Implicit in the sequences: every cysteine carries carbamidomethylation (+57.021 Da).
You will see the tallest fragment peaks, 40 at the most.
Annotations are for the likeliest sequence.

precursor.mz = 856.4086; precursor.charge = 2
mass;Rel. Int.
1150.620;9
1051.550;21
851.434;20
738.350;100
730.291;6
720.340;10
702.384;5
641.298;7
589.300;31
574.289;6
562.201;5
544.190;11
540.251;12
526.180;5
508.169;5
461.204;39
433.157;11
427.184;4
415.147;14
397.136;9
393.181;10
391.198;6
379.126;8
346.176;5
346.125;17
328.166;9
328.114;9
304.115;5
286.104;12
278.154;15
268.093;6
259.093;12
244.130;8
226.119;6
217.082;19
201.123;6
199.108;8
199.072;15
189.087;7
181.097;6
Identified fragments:
181.10 → int PT-H2O
189.09 → a2
199.07 → b2-H2O
199.11 → int PT
201.12 → int SI
217.08 → b2
244.13 → int DK
259.09 → int EE
278.15 → y2
286.10 → b3-H2O
304.12 → b3
328.11 → int SEE-H2O
328.17 → int PTF-H2O
346.13 → int SEE
346.18 → int PTF
391.20 → int FDK
393.18 → y3
415.15 → b4-H2O
433.16 → b4
461.20 → int PTFD
540.25 → y4
544.19 → b5-H2O
562.20 → b5
589.30 → int PTFDK
641.30 → y5
720.34 → y6-H2O
730.29 → b7-H2O
738.35 → y6
851.43 → y7
1051.55 → y9
1150.62 → y10
Top candidate: ESSEEVSIIPTFDKM
Assignment confidence: 99%
Runners-up: n/a
PTMs: none
Monoisotopic mass: 1710.8022 Da
Precursor error: +0.3 ppm
Bond coverage: 11 of 14
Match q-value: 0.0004
Precursor neutral mass: 1710.803 Da

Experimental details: In terms of species, the sample is from Caenorhabditis elegans. Recorded for this sample: strain: syp-4::ha(ie29); gfp::cosa-1(meIs8); genotype: HA-tagged SYP-4, GFP-tagged COSA-1; material: meiotic nuclei from germline; time: young adult (48 hours after L1); medium: peptone-enriched nematode growth medium with E. coli OP50; treatment: bait: anti-HA antibody (SYP-4::HA); extract: anti-HA immunoprecipitation, in-gel digestion. Cleavage enzyme: chymotrypsin.